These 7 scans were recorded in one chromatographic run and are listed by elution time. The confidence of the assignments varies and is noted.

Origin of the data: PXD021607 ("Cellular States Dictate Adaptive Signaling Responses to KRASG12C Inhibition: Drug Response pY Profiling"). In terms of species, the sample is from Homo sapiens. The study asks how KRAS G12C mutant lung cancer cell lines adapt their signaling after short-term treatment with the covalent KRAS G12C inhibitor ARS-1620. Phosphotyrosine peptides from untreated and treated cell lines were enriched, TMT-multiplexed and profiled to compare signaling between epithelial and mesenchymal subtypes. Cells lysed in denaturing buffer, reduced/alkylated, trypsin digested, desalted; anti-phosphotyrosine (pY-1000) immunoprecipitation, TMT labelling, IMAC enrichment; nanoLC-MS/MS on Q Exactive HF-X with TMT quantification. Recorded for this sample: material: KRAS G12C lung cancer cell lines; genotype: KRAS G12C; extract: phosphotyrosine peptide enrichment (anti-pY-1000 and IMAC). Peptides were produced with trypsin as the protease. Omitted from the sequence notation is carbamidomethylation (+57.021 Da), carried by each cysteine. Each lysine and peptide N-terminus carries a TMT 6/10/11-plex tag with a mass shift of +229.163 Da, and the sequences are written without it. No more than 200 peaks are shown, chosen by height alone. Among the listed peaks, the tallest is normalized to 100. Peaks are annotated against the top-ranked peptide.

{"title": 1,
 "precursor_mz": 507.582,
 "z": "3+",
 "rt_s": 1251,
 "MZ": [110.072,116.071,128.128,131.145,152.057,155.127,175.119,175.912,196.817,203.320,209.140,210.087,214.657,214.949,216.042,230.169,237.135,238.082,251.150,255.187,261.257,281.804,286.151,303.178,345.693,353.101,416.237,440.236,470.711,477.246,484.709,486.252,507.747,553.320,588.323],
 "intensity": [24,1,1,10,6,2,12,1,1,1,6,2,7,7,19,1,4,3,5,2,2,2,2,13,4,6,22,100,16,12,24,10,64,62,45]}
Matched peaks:
175.12	y1
303.18	y2
440.24	y3
553.32	y4
345.69	y5++
416.24	b2
484.71	b6++
286.15	y2-NH3
251.15	int(HL)
110.07	imm H
230.17	cleaved tag
128.13	reporter ion
131.15	reporter ion
Leading candidate: AN(deam)T(ph)AYHLHQR
Conf.: 30%
Not ruled out: something unlisted (prob. 70%)

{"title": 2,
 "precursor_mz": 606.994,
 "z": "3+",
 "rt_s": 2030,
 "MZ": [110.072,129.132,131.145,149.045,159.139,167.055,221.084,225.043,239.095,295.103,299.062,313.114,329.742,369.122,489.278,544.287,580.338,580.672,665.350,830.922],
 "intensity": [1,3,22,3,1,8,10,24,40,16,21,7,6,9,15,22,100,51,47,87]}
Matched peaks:
489.28	y4
329.74	b2++
544.29	b5++
665.35	b7++
129.13	reporter ion
131.15	reporter ion
Leading candidate: KAAY(ph)DIEVNTR as its M+1 isotope
Conf.: 60%
Not ruled out: something unlisted (prob. 40%)

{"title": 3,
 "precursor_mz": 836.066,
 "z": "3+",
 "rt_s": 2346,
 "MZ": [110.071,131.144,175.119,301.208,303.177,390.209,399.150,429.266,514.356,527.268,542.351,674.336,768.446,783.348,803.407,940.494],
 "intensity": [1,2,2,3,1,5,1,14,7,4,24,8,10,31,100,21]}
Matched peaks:
175.12	y1
303.18	y3
390.21	y4
527.27	y5
674.34	y6
783.35	y12++
301.21	b1
429.27	b2
542.35	b3
768.45	b5
940.49	b7
514.36	a3
399.15	int(PEGD)
110.07	imm H
131.14	reporter ion
Leading candidate: AQIPEGDYLSY(ph)REFHSAGR as its M+1 isotope
Conf.: 50%
Not ruled out: AQIPEGDY(ph)LSYREFHSAGR as its M+1 isotope (prob. 40%); AQIPEGDYLS(ph)YREFHSAGR as its M+1 isotope (prob. 10%)
The doubt is over which residue is modified.

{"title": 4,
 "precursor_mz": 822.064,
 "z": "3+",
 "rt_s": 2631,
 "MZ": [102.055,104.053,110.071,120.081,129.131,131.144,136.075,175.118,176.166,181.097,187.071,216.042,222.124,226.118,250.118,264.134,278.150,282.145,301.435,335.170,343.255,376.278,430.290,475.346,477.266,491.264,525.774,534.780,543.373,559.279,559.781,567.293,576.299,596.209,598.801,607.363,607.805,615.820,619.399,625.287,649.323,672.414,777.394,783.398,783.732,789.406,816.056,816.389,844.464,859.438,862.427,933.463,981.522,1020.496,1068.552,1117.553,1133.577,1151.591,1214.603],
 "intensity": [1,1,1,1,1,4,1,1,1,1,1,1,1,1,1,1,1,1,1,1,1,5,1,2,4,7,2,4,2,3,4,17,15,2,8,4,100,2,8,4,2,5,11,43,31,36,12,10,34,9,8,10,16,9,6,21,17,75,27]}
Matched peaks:
376.28	y1
475.35	y2
619.40	y4
862.43	y5
933.46	y6
1020.50	y7
1117.55	y8
559.28	y8++
1214.60	y9
607.81	y9++
343.26	b1
430.29	b2
543.37	b3
672.41	b4
844.46	b6
981.52	b7
491.26	b7++
1068.55	b8
534.78	b8++
625.29	b9++
598.80	y9-H2O++
649.32	y10-H3PO4++
525.77	b8-H2O++
1151.59	b9-H3PO4
576.30	b9-H3PO4++
816.06	precursor-NH3+++
187.07	int(EG)
264.13	int(PPS-H2O)
282.15	int(PPS)
596.21	int(PPSAY(ph))
102.06	imm E
110.07	imm H
136.08	imm Y
216.04	imm Y(ph)
129.13	reporter ion
131.14	reporter ion
559.78	y8++ M+1
816.39	precursor-NH3+++ M+1
Leading candidate: LSLEGDHST(ph)PPSAY(ph)GSVK as its M+1 isotope
Conf.: 98%
PTMs: phosphorylation on T9 and phosphorylation on Y14 | Formula: C96[13C]8H167N23[15N]2O39P2 | Backbone bonds with an ion: 15 of 17

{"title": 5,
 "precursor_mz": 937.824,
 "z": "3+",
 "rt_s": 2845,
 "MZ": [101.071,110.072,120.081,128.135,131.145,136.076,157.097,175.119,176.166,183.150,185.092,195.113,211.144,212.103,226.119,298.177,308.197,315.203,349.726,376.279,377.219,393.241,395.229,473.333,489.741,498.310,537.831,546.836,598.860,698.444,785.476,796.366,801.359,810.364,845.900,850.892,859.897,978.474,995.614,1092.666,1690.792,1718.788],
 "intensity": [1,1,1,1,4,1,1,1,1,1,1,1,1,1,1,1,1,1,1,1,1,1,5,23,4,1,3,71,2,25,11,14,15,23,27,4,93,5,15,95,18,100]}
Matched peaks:
376.28	y1
473.33	y2
698.44	y4
349.73	y4++
785.48	y5
393.24	y5++
995.61	y7
498.31	y7++
1092.67	y8
546.84	y8++
978.47	b6
489.74	b6++
810.36	b11++
1718.79	b12
859.90	b12++
537.83	y8-H2O++
801.36	b11-H2O++
850.89	b12-H2O++
1690.79	a12
157.10	int(SP-CO)
183.15	int(PL-CO)
185.09	int(SP)
195.11	int(PP)
211.14	int(PL)
226.12	int(PQ)
298.18	int(PLS)
308.20	int(PPL)
395.23	int(PPLS)
101.07	imm Q
136.08	imm Y
128.14	reporter ion
131.15	reporter ion
Leading candidate: MESMNRPY(ph)TSLVPPLSPQPK as its M+1 isotope
Conf.: 80%
Not ruled out: something unlisted (prob. 20%)

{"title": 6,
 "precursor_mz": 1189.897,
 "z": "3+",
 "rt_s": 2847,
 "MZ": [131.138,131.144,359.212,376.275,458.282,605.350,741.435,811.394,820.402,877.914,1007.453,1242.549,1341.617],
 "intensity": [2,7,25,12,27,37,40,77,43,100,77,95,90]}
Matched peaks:
376.28	y1
741.44	y4
820.40	y10++
877.91	y11++
1007.45	y14++
359.21	b1
458.28	b2
605.35	b3
1242.55	b9
1341.62	b10
811.39	y10-H2O++
131.14	reporter ion
131.14	reporter ion
Leading candidate: EVFSSCSSEVVLSGDDEEY(ph)QRIYTTK as its M+1 isotope
Conf.: 65%
Not ruled out: EVFSSCSSEVVLSGDDEEYQRIY(ph)TTK as its M+1 isotope (prob. 20%); something unlisted (prob. 15%)
The doubt is over which residue is modified.

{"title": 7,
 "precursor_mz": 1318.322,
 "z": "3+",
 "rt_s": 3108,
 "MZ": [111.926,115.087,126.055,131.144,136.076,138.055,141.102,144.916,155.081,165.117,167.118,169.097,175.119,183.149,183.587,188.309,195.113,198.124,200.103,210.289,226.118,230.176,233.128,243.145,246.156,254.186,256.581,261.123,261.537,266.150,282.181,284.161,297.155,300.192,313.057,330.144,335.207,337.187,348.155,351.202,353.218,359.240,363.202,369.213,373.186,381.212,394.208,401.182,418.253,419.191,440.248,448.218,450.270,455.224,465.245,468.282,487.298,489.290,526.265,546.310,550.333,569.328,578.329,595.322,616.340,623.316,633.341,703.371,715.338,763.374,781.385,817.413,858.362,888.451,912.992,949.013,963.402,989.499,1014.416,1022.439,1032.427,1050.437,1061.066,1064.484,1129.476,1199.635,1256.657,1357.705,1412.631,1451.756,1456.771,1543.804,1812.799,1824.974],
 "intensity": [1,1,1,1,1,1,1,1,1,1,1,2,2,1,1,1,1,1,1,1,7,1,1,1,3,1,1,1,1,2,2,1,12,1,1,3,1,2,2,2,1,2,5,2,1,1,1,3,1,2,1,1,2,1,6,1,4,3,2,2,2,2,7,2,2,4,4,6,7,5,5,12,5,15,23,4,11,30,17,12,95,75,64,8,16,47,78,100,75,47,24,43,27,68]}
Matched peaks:
175.12	y1
246.16	y2
359.24	y3
487.30	y4
616.34	y5
703.37	y6
817.41	y7
888.45	y8
989.50	y9
1199.64	y11
1256.66	y12
1357.71	y13
1456.77	y14
1543.80	y15
1824.97	y18
912.99	y18++
1061.07	y21++
418.25	b2
489.29	b3
546.31	b4
633.34	b5
963.40	b7
1050.44	b8
1412.63	b12
858.36	b6-H2O
1032.43	b8-H2O
1129.48	b9-H2O
1812.80	b16-H2O
1022.44	a8
141.10	int(PA-CO)
155.08	int(GP)
167.12	int(PP-CO)
169.10	int(PA)
195.11	int(PP)
198.12	int(PQ-CO)
200.10	int(QA)
226.12	int(PQ)
233.13	int(PY-CO)
261.12	int(PY)
266.15	int(PPA)
282.18	int(PAL)
297.16	int(APQ)
300.19	int(LSV)
330.14	int(PYS-H2O)
348.16	int(PYS)
353.22	int(APAL)
363.20	int(PPPA)
369.21	int(PALS)
394.21	int(PQAP)
419.19	int(APYS)
465.25	int(PQAPA)
468.28	int(PALSV)
526.27	int(PPAPY)
569.33	int(PALSVT)
578.33	int(PQAPAL)
623.32	int(PPPAPY)
136.08	imm Y
131.14	reporter ion
Leading candidate: TSAGSY(ph)SSPPPAPYSAPQAPALSVTGPITANSEQIAR as its M+2 isotope
Conf.: 98%
PTMs: phosphorylation on Y6 | Formula: C167[13C]4H270N44[15N]O60P | Backbone bonds with an ion: 23 of 36